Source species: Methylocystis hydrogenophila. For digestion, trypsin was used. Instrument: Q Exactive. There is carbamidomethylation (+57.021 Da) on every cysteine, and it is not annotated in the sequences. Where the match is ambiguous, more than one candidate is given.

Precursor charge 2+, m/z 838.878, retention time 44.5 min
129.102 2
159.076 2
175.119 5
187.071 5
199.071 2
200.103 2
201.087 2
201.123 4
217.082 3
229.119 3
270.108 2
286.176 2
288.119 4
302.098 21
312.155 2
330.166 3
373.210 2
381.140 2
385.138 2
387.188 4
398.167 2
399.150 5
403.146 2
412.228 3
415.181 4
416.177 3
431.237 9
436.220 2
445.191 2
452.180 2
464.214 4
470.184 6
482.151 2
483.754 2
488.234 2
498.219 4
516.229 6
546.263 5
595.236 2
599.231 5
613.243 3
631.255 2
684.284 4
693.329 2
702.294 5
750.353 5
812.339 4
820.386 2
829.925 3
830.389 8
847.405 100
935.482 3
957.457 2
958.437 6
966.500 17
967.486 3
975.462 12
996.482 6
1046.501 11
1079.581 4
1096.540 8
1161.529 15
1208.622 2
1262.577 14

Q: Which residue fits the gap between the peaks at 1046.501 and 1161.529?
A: It works out to 115.028, which fits aspartate (D) (residue mass 115.027).

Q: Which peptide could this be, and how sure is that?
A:
1. GEDLTDAQPGFDQQR	99%

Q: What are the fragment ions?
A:
m/z 175.119: y1
m/z 431.237: y3
m/z 546.263: y4
m/z 693.329: y5
m/z 750.353: y6
m/z 847.405: y7
m/z 975.462: y8
m/z 488.234: y8++
m/z 1046.501: y9
m/z 1161.529: y10
m/z 1262.577: y11
m/z 187.071: b2
m/z 302.098: b3
m/z 415.181: b4
m/z 516.229: b5
m/z 631.255: b6
m/z 702.294: b7
m/z 957.457: y8-H2O
m/z 958.437: y8-NH3
m/z 498.219: b5-H2O
m/z 613.243: b6-H2O
m/z 684.284: b7-H2O
m/z 812.339: b8-H2O
m/z 159.076: a2
m/z 387.188: a4
m/z 199.071: int TD-H2O
m/z 200.103: int AQ
m/z 201.123: int DL-CO
m/z 217.082: int TD
m/z 229.119: int DL
m/z 270.108: int TDA-H2O
m/z 288.119: int TDA
m/z 312.155: int DLT-H2O
m/z 330.166: int DLT
m/z 416.177: int TDAQ
m/z 445.191: int DLTD

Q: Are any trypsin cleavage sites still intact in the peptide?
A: No, none.

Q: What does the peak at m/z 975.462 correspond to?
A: m/z 975.462 represents y8, namely the last 8 residues (QPGFDQQR), charge 1+.

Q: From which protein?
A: Protein translocase subunit SecD (secD, A0ABX6EH91, Methylocystis rosea), residues 255 to 269.